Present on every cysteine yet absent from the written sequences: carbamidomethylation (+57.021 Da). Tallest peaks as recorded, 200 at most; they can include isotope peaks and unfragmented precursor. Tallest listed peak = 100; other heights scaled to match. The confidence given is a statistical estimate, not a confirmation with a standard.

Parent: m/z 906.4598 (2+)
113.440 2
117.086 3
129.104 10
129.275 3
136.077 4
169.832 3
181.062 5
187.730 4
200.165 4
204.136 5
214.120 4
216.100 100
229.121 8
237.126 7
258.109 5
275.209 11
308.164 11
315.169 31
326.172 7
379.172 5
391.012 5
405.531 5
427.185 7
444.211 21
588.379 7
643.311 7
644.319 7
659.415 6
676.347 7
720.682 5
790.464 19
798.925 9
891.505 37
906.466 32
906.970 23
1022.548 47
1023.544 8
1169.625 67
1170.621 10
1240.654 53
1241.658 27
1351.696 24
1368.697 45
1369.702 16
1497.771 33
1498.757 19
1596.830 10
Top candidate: TNVEQAFMTMAAEIKK, 0.99
Modifications: none
Elemental formula: C78H130N20O25S2
Intensity explained: 87%
Measured neutral mass: 1810.905 Da
Order not fixed by the main ion series: T1-N2, A12-I14
Fragment matches:
y2	275.209
y5	588.379
y6	659.415
y7	790.464
y8	891.505
y9	1022.548
y10	1169.625
y11	1240.654
y12	1368.697
y13	1497.771
y14	1596.830
y14^2	798.925
b2	216.100
b3	315.169
b4	444.211
b6	643.311
y1-H2O	129.104
y12-NH3	1351.696
y12-NH3^2	676.347
b4-NH3	427.185
precursor^2	906.466
int(NV)	214.120
int(VE)	229.121
int(EQ)	258.109
precursor^2 iso1	906.970
y9 iso1	1023.544
y10 iso1	1170.621
y11 iso1	1241.658
y12 iso1	1369.702

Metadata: The sample material stems from Homo sapiens. Fragmentation technique: HCD.